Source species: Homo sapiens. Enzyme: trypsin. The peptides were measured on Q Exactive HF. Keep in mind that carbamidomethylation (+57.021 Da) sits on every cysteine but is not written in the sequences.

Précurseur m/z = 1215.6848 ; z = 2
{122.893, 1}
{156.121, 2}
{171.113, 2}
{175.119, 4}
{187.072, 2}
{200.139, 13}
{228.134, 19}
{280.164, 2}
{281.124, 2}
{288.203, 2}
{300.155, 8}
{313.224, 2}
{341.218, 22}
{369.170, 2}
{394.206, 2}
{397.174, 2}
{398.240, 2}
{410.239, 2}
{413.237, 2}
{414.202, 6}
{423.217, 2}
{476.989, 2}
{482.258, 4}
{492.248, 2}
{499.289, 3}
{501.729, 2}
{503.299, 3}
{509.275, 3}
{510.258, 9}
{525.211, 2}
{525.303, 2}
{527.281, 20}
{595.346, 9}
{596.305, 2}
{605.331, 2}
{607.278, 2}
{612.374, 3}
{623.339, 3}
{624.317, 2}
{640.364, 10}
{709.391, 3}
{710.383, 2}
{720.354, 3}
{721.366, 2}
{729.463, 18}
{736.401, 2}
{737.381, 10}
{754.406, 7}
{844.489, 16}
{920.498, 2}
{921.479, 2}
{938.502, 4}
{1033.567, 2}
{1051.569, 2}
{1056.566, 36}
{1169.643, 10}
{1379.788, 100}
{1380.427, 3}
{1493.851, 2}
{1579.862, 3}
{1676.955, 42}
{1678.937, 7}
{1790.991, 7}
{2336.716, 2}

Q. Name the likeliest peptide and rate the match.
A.
1. NLLGELNPSIPLLPDDILSQIR 0.99

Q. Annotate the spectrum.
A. y12 = 1379.788, y15 = 1676.955, y9 = 1056.566, b3 = 341.218, b5 = 527.281, b2 = 228.134, y6 = 729.463, y7 = 844.489, a2 = 200.139, b6 = 640.364, b7-NH3 = 737.381, y10 = 1169.643, b5-NH3 = 510.258, int. LGE = 300.155, b7 = 754.406, y16 = 1790.991, y1 = 175.119, b9 = 938.502, a6 = 612.374, b6-NH3 = 623.339, b5-H2O = 509.275, a5 = 499.289, b4 = 398.240, b7-H2O = 736.401, b10-H2O = 1033.567, int. GE = 187.072, int. LLGE = 413.237, b10 = 1051.569, y2 = 288.203, int. LG = 171.113, a3 = 313.224

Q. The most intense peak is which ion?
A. The signal at m/z 1379.788 corresponds to y12, namely the last 12 residues (PLLPDDILSQIR), charge 1+.